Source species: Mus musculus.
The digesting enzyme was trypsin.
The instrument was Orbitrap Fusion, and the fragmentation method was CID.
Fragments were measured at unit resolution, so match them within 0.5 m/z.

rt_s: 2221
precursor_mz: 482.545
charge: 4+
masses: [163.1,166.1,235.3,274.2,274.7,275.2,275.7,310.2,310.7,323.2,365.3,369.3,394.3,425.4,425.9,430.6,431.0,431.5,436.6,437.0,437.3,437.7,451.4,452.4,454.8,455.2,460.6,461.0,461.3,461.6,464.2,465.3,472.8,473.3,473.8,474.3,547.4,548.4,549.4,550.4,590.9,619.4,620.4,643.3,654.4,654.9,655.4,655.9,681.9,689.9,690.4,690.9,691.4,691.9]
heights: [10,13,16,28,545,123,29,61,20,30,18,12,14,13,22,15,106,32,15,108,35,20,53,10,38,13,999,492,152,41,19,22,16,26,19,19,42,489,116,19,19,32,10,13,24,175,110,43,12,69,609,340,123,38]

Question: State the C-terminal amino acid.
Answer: Lysine, i.e. K.

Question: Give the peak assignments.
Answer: 451.4: y1, 548.4: y2, 274.7: y2(2+), 619.4: y3, 310.2: y3(2+), 425.9: b2(2+), 547.4: b4(2+), 654.9: b6(2+), 690.4: b7(2+), 452.4: y1 isotope, 549.4: y2 isotope, 620.4: y3 isotope

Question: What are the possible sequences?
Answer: (+304.21)-K(+304.21)LNESQAPK(+304.21) (0.99)